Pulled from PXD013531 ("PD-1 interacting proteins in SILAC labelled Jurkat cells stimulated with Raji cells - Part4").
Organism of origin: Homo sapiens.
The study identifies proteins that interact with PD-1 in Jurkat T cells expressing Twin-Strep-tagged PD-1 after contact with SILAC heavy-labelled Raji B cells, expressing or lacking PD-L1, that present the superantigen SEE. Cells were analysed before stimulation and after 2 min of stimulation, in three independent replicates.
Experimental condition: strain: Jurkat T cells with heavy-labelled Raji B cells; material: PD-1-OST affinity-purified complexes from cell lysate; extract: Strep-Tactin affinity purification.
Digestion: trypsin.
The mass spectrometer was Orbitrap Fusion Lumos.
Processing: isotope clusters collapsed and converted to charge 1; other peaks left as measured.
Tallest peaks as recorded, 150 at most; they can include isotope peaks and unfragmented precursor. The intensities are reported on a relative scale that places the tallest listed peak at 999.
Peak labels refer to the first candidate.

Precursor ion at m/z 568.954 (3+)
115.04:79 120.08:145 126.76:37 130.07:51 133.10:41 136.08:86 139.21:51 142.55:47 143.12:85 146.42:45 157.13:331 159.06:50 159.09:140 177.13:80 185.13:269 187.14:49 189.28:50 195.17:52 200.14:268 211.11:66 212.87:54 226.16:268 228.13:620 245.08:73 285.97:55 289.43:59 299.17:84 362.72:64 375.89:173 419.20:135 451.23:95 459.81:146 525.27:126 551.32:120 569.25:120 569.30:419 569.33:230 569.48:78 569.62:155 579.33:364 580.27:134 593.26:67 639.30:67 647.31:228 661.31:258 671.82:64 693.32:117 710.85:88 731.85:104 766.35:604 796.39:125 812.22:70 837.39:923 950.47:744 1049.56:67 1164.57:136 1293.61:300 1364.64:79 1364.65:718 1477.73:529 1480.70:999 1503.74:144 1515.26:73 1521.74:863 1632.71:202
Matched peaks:
y1 +R(+10): 185.13
y3 +HE: 451.23
y4 +E: 580.27
y5 +W: 766.35
y6 +A: 837.39
y6++: 419.20
y7 +L: 950.47
y8++ +V: 525.27
y9 +D: 1164.57
y10 +E: 1293.61
y10++: 647.31
y11 +A: 1364.65
y12 +L: 1477.73
y13++ +N: 796.39
b2 +IN: 228.13
b2-NH3: 211.11
b6-NH3: 639.30
a2: 200.14
int. ED: 245.08
int. NLA: 299.17
immonium W: 159.09
Call: INLAEDVLAWEHER(+10) [90%]
Mods: a heavy SILAC label on R14; Monoisotopic mass: 1703.8507 Da; Share of listed intensity explained: 49%; Bonds covered: 12 of 13; Neutral mass: 1703.840 Da